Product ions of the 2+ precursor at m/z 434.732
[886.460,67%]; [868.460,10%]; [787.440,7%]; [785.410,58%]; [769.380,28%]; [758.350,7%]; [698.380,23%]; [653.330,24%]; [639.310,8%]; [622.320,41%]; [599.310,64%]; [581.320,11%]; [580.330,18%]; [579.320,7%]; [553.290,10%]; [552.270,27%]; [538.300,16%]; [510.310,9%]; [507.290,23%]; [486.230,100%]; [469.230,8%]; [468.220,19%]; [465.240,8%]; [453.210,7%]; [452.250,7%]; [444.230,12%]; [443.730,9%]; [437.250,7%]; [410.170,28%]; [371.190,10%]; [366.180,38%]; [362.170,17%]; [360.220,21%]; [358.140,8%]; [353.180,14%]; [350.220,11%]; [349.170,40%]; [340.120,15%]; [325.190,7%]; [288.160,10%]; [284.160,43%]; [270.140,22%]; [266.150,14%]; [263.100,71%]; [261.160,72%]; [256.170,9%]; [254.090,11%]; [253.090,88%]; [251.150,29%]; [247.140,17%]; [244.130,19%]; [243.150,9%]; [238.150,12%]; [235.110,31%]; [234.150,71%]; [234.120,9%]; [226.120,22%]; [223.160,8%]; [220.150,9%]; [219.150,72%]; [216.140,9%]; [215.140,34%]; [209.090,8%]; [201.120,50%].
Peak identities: a2 = 219.150 | y2-NH3 = 244.130 | b2 = 247.140 | y2 = 261.160 | y3 = 360.220 | b3 = 362.170 | y4 = 507.290 | y5 = 622.320 | y6 = 769.380
Peptide matches: {"VFDFVNK": "98%"}
Modified residues: none; Elemental formula: C42H61N9O11; Bonds covered: 5 of 6; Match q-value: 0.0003; Source protein: Enoyl-CoA delta isomerase 2 (Eci2, Q5XIC0); Taxon: Rattus norvegicus; Peptide ends: one end was not made by the enzyme

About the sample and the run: Sample: Rattus norvegicus. Protease: trypsin. Acquisition instrument: Q Exactive HF-X.